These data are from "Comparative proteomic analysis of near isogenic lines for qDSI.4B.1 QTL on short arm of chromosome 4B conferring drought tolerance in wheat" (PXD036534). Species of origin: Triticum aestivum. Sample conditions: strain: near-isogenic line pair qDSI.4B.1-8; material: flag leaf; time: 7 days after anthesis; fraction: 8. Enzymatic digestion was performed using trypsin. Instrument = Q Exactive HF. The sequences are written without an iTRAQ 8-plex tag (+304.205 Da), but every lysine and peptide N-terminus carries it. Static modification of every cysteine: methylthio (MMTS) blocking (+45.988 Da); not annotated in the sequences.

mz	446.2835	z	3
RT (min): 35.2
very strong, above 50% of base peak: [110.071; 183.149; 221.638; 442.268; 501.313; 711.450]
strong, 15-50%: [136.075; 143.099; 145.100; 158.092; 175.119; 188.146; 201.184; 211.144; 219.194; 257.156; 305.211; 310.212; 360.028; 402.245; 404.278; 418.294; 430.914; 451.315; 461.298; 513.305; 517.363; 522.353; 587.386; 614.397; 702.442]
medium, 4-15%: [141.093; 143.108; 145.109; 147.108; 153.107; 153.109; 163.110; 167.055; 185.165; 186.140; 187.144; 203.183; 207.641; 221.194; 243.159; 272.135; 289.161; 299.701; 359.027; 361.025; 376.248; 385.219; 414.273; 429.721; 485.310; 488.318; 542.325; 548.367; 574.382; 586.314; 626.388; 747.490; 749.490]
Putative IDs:
1) HAIPIVIGGR - 0.99
Modified residues: only the fixed ones | Chemical formula: C54[13C]7H105N18[15N]O14 | Bond coverage: 8 of 9 | Observed mass: 1335.829 Da
Peak annotations:
110.071  immonium H
158.092  y1-NH3
175.119  y1
183.149  internal IP-CO
211.144  internal IP
221.638  b1^2
257.156  b2^2
272.135  y3-NH3
289.161  y3
305.211  tag ion
310.212  internal PIV
385.219  y4-NH3
402.245  y4
414.273  a1
442.268  b1
485.310  a2
501.313  y5
513.305  b2
614.397  y6
626.388  b3
711.450  y7